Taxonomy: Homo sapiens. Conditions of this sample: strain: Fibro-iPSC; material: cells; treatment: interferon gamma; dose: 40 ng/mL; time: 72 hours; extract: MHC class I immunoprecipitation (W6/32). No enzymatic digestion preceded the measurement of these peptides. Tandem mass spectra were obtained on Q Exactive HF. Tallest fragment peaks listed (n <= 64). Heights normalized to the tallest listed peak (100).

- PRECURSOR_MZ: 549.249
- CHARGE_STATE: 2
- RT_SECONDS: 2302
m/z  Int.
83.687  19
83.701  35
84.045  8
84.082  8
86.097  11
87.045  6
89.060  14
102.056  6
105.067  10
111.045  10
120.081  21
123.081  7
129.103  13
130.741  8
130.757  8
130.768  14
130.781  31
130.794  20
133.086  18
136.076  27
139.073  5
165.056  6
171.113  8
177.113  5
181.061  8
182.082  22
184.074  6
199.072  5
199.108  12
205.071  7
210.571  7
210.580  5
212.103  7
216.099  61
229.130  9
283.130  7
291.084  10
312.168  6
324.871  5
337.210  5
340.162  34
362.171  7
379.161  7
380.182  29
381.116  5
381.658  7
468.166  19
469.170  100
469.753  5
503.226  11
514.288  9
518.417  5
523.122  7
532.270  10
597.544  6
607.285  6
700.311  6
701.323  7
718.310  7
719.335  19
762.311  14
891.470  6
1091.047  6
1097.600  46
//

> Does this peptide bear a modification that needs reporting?
No, none.

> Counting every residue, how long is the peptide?
10 residues.

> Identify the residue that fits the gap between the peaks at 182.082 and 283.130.
With a residue mass of 101.048, threonine (T) matches the gap of 101.048.

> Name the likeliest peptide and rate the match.
SQYPGGQPTY
How sure: 99%

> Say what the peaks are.
mz,ion
84.045,imm Q-NH3
136.076,imm Y
182.082,y1
199.072,b2-NH3
212.103,internal-PGG
216.099,b2
283.130,y2
340.162,internal-PGGQ
362.171,y3-H2O
379.161,b3
380.182,y3
700.311,b7-H2O
701.323,y7-H2O
718.310,b7
719.335,y7

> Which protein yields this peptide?
Annexin A7 (ANXA7, P20073), residues 133 to 142.

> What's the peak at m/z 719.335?
m/z 719.335 is due to y7, that is, the last 7 residues (PGGQPTY), charge 1+.

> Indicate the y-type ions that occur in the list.
y1, y2, y3 and y7.

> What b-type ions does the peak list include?
b2, b3 and b7.